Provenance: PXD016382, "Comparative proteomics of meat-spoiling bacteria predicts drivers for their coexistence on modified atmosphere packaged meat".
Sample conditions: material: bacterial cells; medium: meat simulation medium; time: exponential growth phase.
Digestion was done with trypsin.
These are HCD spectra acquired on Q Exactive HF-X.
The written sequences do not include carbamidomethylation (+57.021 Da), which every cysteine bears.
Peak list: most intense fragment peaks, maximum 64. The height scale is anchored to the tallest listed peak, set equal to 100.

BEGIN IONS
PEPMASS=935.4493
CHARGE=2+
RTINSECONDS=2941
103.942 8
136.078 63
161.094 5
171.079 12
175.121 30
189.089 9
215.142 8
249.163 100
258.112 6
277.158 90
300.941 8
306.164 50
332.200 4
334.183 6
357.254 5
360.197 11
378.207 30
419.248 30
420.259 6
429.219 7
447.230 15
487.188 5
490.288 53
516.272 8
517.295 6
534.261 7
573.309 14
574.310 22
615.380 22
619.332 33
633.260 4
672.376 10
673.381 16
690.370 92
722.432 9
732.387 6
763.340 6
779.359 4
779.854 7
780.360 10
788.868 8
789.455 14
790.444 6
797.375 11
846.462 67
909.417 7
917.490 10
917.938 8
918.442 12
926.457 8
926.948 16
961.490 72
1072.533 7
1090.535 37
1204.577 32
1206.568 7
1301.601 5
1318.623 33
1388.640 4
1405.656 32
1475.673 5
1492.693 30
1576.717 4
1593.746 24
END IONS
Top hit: YLTSSNNEN[Deamidated]GVAEAIMR - 99%
Modified residues: deamidation on N9 | Elemental formula: C77H124N22O30S | Mass error: +14.2 ppm | Share of listed intensity explained: 79% | Bond coverage: 14 of 16 | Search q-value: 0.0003 | Source protein: Cof-type HAD-IIB family hydrolase (RAK27_02875, A0AAW9JQ36) | Protein positions: 267-283 | Taxon: Carnobacterium maltaromaticum | Observed mass: 1868.884 Da
Annotated peaks: 249.163 (a2); 690.370 (y6); 277.158 (b2); 961.490 (y9); 846.462 (y8); 136.078 (Imm-Y); 490.288 (y4); 306.164 (y2); 1090.535 (y10); 619.332 (y5); 1318.623 (y12); 1204.577 (y11); 1405.656 (y13); 1492.693 (y14); 175.121 (y1); 419.248 (y3); 378.207 (b3); 1593.746 (y15); 447.230 (b4-H2O); 171.079 (int(TS-H2O)); 360.197 (b3-H2O); 797.375 (y15 2+); 780.360 (b7); 189.089 (int(TS)); 215.142 (int(LT)); 1072.533 (y10-H2O); 534.261 (b5-H2O); 763.340 (b7-NH3); 161.094 (int(TS-CO)); 1301.601 (y12-NH3); 1475.673 (y14-NH3); 1388.640 (y13-NH3); 1576.717 (y15-NH3)